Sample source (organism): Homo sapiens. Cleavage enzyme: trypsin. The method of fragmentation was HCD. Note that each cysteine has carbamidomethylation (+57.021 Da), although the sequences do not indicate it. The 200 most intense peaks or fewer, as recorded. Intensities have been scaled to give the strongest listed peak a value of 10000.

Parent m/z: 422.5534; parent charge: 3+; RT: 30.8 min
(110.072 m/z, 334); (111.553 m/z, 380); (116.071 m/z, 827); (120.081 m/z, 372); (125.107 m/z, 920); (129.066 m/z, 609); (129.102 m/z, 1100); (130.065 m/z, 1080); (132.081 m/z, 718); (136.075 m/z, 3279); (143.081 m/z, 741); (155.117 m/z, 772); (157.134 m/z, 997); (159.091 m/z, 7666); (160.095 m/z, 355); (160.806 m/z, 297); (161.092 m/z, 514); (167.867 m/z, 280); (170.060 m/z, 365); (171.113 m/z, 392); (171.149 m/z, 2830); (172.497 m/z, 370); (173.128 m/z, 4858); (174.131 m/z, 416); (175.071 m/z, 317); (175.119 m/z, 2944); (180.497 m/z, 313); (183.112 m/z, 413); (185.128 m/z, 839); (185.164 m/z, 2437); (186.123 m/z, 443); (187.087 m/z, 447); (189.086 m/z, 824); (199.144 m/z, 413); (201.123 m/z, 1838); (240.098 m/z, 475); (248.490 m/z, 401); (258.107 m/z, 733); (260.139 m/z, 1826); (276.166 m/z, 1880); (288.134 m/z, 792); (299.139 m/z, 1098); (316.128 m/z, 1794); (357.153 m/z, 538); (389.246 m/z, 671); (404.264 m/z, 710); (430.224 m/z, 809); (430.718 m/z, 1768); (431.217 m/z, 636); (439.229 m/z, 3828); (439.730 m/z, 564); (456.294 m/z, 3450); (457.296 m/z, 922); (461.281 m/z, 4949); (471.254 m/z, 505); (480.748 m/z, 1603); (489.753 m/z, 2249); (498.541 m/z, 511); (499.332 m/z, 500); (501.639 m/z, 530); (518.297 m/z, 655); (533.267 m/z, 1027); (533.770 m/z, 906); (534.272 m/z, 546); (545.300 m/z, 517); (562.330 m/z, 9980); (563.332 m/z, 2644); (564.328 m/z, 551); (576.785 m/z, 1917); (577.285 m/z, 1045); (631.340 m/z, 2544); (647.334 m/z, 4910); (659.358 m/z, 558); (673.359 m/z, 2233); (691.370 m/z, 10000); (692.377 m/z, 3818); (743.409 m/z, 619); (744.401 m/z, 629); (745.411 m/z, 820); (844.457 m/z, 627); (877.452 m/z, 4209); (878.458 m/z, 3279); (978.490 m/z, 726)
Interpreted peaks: y1 (175.119) | y2 (276.166) | y3 (404.264) | y4 (461.281) | y5 (562.330) | y6 (691.370) | y7 (877.452) | y7(2+) (439.229) | y8 (978.490) | y8(2+) (489.753) | y9(2+) (533.267) | y10(2+) (576.785) | b2 (201.123) | y5-NH3 (545.300) | y6-H2O (673.359) | y7-H2O(2+) (430.224) | y7-NH3(2+) (430.718) | y8-H2O(2+) (480.748) | b2-H2O (183.112) | a2 (173.128) | internal ST-CO (161.092) | internal SS (175.071) | internal GK (186.123) | internal ST (189.086) | internal TW-CO (260.139) | internal TW (288.134) | internal WE (316.128) | immonium W (159.091) | immonium W+i (160.095) | a2+i (174.131) | y7-NH3(2+)+i (431.217) | y7(2+)+i (439.730) | y9(2+)+i (533.770) | y9(2+)+2i (534.272) | y5+i (563.332) | y10(2+)+i (577.285) | y6+i (692.377) | y7+i (878.458)
Proposed peptides: {"LSSTWETGKTR": "99%"}
Modifications: none; Molecular formula: C54H88N16O19; Monoisotopic mass: 1264.6412 Da; Matched intensity: 67%; Taxon: Homo sapiens; Residues the ladder does not order: none